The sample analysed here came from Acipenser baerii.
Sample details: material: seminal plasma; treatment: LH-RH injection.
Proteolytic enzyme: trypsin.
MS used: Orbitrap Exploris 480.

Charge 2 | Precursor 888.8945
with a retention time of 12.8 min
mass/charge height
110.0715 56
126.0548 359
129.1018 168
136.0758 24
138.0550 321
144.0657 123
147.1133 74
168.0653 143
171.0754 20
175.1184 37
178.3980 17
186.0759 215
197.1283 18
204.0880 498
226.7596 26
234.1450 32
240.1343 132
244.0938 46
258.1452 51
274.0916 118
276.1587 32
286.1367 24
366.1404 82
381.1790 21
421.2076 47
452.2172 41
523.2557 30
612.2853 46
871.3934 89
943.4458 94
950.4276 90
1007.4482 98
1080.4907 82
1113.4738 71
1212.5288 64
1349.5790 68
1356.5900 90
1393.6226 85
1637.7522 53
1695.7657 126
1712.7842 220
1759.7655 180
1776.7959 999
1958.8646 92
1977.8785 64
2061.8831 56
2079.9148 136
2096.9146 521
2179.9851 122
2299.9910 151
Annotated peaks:
y1-H2O+ 129.10
imm Y 136.08
y1+ 147.11
y2+ 234.15
b2-H2O+ 240.13
b2+ 258.15
y3+ 381.18
b3+ 421.21
y4+ 452.22
y5+ 523.26
y10-CH4SO+ 943.45
y9+ 950.43
y10+ 1007.45
Rank 1: EKYSDFGPDSQAAM[Oxidation]SK
Confidence: probable, 90%
PTMs: oxidation on M14
Elemental formula: C75H113N19O29S
Calculated mass: 1775.7672 Da
Bonds covered: 9 of 15
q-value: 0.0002
Source protein: Myoglobin (MB, A0AAD8CR12)
Residues: 117-132
Order not shown by the fragments: E1-K2, S4-F6, P8-Q11